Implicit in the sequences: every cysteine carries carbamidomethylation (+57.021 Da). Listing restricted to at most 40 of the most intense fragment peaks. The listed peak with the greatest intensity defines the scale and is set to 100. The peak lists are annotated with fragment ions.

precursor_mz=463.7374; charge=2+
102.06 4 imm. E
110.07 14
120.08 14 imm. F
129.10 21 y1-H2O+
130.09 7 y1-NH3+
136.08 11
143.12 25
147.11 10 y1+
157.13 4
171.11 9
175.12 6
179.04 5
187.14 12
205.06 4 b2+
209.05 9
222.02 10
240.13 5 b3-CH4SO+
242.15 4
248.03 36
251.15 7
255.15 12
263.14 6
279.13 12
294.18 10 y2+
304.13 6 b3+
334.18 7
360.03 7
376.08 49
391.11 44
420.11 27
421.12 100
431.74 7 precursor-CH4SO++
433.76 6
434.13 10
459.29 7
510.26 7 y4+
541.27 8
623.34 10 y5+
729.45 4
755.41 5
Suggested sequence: M[Oxidation]GVISEFK, high, 90%
Modifications: oxidation on M1
Elemental formula: C41H67N9O13S
Monoisotopic mass: 925.4579 Da
Precursor error: +2.5 ppm
Explained intensity: 19%
Backbone bonds with an ion: 5 of 7
Neutral mass: 925.460 Da
Residues whose order the peaks leave open: M1-G2, S5-E6

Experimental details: The proteins were cleaved with trypsin. Recorded with HCD fragmentation (instrument: Q Exactive).